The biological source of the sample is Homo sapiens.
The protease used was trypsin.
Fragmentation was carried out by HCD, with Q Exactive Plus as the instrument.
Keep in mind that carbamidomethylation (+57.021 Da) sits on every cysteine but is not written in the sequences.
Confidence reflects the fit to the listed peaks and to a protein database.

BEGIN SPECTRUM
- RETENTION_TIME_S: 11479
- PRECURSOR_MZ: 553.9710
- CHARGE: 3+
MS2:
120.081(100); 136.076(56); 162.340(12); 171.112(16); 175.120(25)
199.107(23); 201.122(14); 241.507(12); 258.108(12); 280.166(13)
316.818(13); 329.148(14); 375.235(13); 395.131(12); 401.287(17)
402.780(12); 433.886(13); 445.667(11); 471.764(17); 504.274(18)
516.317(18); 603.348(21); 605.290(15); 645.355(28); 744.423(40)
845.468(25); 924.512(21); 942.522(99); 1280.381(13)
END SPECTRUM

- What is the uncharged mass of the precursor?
  Take the m/z, subtract 1.00728, multiply what remains by 3, and you get 1658.891 Da.

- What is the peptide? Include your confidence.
  IAAADYIPTVEDILR, probability 0.99

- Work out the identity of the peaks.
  {"y1+": 175.120, "y3+": 401.287, "y4+": 516.317, "y5+": 645.355, "y6+": 744.423, "y7+": 845.468, "y8+": 942.522, "y8++": 471.764, "b6+": 605.290, "y8-H2O+": 924.512, "int PT-CO": 171.112, "int PT": 199.107, "int TV": 201.122, "int AAD": 258.108, "imm Y": 136.076}

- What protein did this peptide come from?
  Guanine nucleotide-binding protein G(z) subunit alpha (GNAZ, P19086), residues 163 to 177.

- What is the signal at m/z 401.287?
  That peak, m/z 401.287, is y3+: the last 3 residues (ILR), charge 1+.

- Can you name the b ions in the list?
  b6.

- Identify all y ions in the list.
  y1, y3, y4, y5, y6, y7 and y8.